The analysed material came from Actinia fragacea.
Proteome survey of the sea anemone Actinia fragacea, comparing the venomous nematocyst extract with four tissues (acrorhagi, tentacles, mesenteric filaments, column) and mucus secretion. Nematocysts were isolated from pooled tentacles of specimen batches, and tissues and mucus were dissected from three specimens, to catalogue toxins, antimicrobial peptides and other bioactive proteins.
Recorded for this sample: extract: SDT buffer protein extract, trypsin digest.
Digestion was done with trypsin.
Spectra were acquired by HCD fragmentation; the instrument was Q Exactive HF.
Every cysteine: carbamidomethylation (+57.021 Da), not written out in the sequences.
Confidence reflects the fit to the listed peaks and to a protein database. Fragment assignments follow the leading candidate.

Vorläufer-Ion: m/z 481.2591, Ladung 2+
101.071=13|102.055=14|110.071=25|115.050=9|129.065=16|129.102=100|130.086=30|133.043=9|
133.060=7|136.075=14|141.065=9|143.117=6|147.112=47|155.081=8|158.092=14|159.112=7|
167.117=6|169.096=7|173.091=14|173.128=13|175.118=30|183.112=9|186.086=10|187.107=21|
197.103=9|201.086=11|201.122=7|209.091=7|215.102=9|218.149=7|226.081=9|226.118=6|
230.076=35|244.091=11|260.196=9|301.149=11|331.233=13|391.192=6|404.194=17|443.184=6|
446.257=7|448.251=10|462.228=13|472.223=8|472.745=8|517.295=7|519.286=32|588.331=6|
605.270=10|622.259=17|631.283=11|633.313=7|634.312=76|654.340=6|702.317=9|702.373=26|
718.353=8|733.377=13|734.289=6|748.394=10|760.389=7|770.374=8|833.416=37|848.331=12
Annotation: nothing assigned
Candidate: no peptide assigned